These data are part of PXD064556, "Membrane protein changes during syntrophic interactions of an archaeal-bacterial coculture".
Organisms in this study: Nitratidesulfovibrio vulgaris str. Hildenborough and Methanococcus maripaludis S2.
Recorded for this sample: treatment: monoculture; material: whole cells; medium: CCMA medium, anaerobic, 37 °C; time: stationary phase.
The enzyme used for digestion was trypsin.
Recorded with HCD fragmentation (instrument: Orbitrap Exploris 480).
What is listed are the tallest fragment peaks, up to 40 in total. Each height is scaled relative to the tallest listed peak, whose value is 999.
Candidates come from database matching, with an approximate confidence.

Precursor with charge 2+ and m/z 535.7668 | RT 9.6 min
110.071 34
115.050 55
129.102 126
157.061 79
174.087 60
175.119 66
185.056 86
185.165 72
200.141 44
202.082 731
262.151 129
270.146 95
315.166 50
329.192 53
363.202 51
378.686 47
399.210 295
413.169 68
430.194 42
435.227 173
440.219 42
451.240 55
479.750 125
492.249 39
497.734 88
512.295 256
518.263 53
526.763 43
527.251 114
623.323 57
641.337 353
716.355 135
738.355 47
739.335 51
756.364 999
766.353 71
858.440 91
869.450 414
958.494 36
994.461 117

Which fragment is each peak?
110.071: Imm-H | 174.087: a2 | 175.119: y1 | 185.056: b2-NH3 | 202.082: b2 | 262.151: y2 | 315.166: b3 | 378.686: y6++ | 399.210: y3 | 413.169: b4-NH3 | 430.194: b4 | 435.227: y7++ | 492.249: y8++ | 512.295: y4 | 526.763: precursor-H2O++ | 527.251: precursor-NH3++ | 623.323: y5-H2O | 641.337: y5 | 738.355: y6-H2O | 739.335: y6-NH3 | 756.364: y6 | 869.450: y7

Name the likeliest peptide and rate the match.
SNIDEIHSR - very strong

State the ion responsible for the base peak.
m/z 756.364 is due to y6, that is, the last 6 residues (DEIHSR), charge 1+.

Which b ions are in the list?
b2, b3 and b4.

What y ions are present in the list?
y1, y2, y3, y4, y5, y6, y7 and y8.

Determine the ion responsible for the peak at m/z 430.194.
The ion b4 gives the peak at m/z 430.194; it corresponds to the first 4 residues (SNID), charge 1+.